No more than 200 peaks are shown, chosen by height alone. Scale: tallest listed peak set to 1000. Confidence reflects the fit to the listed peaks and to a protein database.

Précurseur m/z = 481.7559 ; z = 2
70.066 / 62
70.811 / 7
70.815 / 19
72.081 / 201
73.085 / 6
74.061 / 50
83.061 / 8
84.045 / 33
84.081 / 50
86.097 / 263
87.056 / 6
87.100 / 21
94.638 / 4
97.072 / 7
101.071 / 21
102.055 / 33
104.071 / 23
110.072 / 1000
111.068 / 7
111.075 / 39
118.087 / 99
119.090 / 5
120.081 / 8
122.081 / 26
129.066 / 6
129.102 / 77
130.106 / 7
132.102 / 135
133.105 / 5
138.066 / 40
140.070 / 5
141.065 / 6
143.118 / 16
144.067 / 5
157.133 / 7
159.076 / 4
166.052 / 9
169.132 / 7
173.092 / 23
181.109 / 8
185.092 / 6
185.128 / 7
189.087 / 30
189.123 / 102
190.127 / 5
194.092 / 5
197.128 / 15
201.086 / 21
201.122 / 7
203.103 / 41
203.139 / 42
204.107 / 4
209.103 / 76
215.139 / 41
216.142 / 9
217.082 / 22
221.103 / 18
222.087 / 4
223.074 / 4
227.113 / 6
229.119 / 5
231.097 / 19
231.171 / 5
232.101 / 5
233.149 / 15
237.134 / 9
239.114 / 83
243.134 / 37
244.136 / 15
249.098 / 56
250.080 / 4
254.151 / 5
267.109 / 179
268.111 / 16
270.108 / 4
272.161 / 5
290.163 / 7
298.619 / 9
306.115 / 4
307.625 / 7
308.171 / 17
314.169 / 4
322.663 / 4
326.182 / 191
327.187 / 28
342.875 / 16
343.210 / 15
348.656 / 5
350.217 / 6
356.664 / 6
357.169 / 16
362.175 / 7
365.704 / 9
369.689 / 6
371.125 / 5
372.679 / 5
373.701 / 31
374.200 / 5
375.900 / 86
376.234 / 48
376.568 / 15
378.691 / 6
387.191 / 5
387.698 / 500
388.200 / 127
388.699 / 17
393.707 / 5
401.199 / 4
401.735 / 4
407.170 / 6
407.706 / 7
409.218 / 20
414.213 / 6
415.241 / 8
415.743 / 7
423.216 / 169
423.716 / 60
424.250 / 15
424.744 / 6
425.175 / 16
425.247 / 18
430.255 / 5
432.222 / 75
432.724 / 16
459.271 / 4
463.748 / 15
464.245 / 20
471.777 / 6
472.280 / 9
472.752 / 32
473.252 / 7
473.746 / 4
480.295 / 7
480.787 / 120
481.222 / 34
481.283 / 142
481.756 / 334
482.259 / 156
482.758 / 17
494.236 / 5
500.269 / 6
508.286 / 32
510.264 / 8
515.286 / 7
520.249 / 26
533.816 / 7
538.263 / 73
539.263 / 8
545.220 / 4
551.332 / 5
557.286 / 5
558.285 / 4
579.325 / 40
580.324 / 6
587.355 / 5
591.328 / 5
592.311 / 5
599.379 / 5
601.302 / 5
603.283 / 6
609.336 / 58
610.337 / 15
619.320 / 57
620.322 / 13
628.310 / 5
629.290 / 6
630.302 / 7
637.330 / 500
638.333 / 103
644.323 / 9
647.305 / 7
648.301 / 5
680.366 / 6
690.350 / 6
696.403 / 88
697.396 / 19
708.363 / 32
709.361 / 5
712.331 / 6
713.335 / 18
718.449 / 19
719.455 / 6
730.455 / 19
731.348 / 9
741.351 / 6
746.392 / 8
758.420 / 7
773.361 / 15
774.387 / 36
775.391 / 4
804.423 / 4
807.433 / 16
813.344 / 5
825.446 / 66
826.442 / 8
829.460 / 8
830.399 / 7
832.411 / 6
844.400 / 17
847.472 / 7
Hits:
#1 HEGTLVHAV | 99%
Modified residues: none
Molecular formula: C42H67N13O13
Theoretical neutral mass: 961.4981 Da
Error: -0.9 ppm
Backbone bonds with an ion: 7 of 8
Source protein: Stalled ribosome sensor GCN1 (GCN1, Q92616)
Position in protein: 399-407
Precursor neutral mass: 961.497 Da
Matched peaks:
72.081 immonium V
73.085 immonium V M+1
74.061 immonium T
84.045 immonium E-18
86.097 immonium L/I
87.100 immonium L/I M+1
102.055 immonium E
110.072 immonium H
111.075 immonium H M+1
118.087 y1
119.090 y1 M+1
141.065 int. GT-18
159.076 int. GT
181.109 int. HA-28
189.123 y2
190.127 y2 M+1
197.128 int. TL-18
209.103 int. HA
215.139 int. TL
216.142 int. TL M+1
237.134 int. VH
239.114 a2
249.098 b2-18
254.151 int. GTL-18
267.109 b2
268.111 b2 M+1
272.161 int. GTL
308.171 y3-18
326.182 y3
327.187 y3 M+1
350.217 int. LVH
378.691 b7-18^2
387.698 b7^2
388.200 b7^2 M+1
388.699 b7^2 M+2
407.170 b4-18
414.213 b8-18^2
423.216 b8^2
423.716 b8^2 M+1
425.175 b4
425.247 y4
472.752 parent-18^2
473.252 parent-18^2 M+1
481.756 parent^2
482.259 parent^2 M+1
482.758 parent^2 M+2
510.264 a5
520.249 b5-18
538.263 b5
539.263 b5 M+1
609.336 a6
610.337 a6 M+1
619.320 b6-18
620.322 b6-18 M+1
637.330 b6
638.333 b6 M+1
696.403 y7
746.392 a7
774.387 b7
775.391 b7 M+1
807.433 y8-18
825.446 y8

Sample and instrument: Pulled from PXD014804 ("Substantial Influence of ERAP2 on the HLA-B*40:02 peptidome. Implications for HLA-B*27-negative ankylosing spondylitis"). The biological material was derived from Homo sapiens. The sample: strain: HMy2.C1R transfected with HLA-B*40:02; material: B lymphoblastoid cells; extract: HLA class I-bound peptides (W6/32 immunoaffinity, acid elution). Protease: none. Instrument: Q Exactive (fragmentation by HCD).